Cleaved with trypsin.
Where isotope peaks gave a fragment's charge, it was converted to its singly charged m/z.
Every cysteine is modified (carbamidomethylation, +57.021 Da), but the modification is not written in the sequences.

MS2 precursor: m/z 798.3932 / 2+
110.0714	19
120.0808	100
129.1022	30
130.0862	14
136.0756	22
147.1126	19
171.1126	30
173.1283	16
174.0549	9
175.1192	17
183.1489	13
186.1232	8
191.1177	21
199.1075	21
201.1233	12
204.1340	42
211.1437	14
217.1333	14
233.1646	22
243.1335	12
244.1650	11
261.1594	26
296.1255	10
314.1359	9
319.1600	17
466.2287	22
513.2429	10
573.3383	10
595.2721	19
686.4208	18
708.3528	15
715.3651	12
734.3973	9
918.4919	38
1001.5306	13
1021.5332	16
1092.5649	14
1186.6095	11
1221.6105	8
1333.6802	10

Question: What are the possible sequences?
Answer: TPFGQM[Oxidation]PLLEFDGK [firm, 99%]

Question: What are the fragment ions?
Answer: 147.11 is y1 | 204.13 is y2 | 319.16 is y3 | 466.23 is y4 | 595.27 is y5 | 708.35 is y6 | 918.49 is y8 | 199.11 is b2 | 129.10 is y1-H2O | 130.09 is y1-NH3 | 186.12 is y2-H2O | 1001.53 is y9-CH4SO | 1186.61 is y11-CH4SO | 1333.68 is y12-CH4SO | 513.24 is b5-H2O | 171.11 is a2 | 183.15 is int. PL-CO | 211.14 is int. PL | 243.13 is int. LE | 715.37 is int. PLLEFD | 120.08 is imm F

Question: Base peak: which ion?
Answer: m/z: 120.0808 | Ion: imm F | Description: the immonium ion of phenylalanine

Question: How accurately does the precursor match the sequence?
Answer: Error in ppm: +1.1 (calculated m/z 798.3923).

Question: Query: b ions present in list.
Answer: b2.

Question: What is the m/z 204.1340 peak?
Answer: At m/z 204.1340 the ion is y2, which denotes the last 2 residues (GK), charge 1+.